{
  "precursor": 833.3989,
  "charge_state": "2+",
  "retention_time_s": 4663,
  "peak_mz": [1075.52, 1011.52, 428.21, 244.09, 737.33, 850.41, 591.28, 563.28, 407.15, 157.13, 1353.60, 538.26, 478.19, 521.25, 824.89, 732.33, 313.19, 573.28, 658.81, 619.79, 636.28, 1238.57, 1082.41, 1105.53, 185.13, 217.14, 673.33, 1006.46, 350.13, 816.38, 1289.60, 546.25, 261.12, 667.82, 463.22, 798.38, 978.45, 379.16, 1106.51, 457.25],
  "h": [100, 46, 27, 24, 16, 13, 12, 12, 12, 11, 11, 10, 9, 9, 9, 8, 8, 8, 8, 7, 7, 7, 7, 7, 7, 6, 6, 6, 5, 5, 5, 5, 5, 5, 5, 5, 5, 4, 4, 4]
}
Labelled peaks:
| m/z | ion |
|---|---|
| 157.13 | a2 |
| 185.13 | b2 |
| 244.09 | internal QD |
| 313.19 | b3 |
| 407.15 | internal QDY |
| 428.21 | b4 |
| 457.25 | y4-CH4SO |
| 521.25 | y4 |
| 538.26 | y9²⁺ |
| 563.28 | a5 |
| 573.28 | b5-H2O |
| 591.28 | b5 |
| 619.79 | y10²⁺ |
| 636.28 | y5 |
| 673.33 | y6-CH4SO |
| 732.33 | y12-H2O²⁺ |
| 737.33 | y6 |
| 798.38 | b7-H2O |
| 816.38 | b7 |
| 824.89 | precursor-NH3²⁺ |
| 850.41 | y7 |
| 978.45 | y8 |
| 1011.52 | y9-CH4SO |
| 1075.52 | y9 |
| 1238.57 | y10 |
| 1289.60 | y11-CH4SO |
| 1353.60 | y11 |
Best match: AIQDYPQLTDQAM(+15.99)R
How sure: almost certain, 99%
Alternative assignments: none close
Elemental formula: C70H112N20O25S
Calculated mass: 1664.7828 Da
Intensity explained: 84%
Cleavages seen: 9 of 13
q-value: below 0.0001
From protein: Uroporphyrinogen decarboxylase (ABID13_000135, A0AA41FBU5)
Protein positions: 166-179
Residues whose order the peaks leave open: A1-I2, Q11-R14

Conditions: Sample conditions: material: cell lysate; treatment: vehicle (DMSO); time: 4 h. Proteins were subjected to digestion with trypsin. These spectra were measured on Orbitrap Fusion.